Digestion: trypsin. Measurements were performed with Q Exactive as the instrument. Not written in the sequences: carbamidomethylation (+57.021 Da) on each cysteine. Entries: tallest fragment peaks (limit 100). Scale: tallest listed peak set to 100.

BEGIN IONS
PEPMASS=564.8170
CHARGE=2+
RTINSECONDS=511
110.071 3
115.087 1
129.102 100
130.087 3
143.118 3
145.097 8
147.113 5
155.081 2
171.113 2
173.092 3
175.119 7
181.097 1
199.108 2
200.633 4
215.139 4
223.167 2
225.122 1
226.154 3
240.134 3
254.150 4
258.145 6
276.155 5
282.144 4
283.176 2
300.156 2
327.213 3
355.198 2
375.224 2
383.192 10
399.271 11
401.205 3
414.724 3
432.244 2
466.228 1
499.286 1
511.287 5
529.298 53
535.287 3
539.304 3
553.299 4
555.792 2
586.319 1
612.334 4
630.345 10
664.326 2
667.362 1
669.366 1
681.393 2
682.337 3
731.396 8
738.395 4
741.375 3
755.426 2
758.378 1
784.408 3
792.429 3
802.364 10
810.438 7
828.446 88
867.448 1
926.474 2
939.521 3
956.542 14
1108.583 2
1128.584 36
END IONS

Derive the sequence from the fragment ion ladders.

The neutral mass calculated from the precursor m/z 564.8170 and charge 2+ is 1127.619 Da.

Start at 19.018 (water plus a proton) and follow the y series from the C-terminus:
y1 147.113: +128.095 = K
y2 276.155: +129.042 = E
y3 375.224: +99.069 = V
y4 432.244: +57.020 = G
y5 529.298: +97.054 = P
y6 630.345: +101.047 = T
y7 731.396: +101.051 = T
y8 828.446: +97.050 = P
y9 956.542: +128.096 = K
Delta (MH+ - last y): 172.08 = tentatively A + T, order unknown

In the b series, reading runs from the N-terminus and begins at a proton (1.007):
b2 173.092: +172.085 = tentatively A + T, order unknown
b? 499.286: +326.194 = a gap of unknown composition

So far the sequence reads [172.085 Da]KPTTPGVEK, with masses in place of the unread parts.

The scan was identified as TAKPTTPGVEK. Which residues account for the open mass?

- TA: calculated 172.085, observed 172.085
The peptide's calculated mass is 1127.619 Da.

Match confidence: near certain
Peak assignments:
y1-H2O: 129.10
y1-NH3: 130.09
a2: 145.10
y1: 147.11
b2-H2O: 155.08
int. PT-CO: 171.11
b2: 173.09
int. PT-H2O: 181.10
int. PT: 199.11
int. KP: 226.15
int. PGV: 254.15
y2-H2O: 258.15
y2: 276.16
int. PTT-H2O: 282.14
b3-H2O: 283.18
int. PTT: 300.16
int. TPGV: 355.20
y3: 375.22
int. PGVE: 383.19
y8²⁺: 414.72
y4: 432.24
b5: 499.29
y5-H2O: 511.29
y5: 529.30
int. PTTPGV: 553.30
y6-H2O: 612.33
y6: 630.35
y7: 731.40
y8-H2O: 810.44
y8: 828.45
y9-NH3: 939.52
y9: 956.54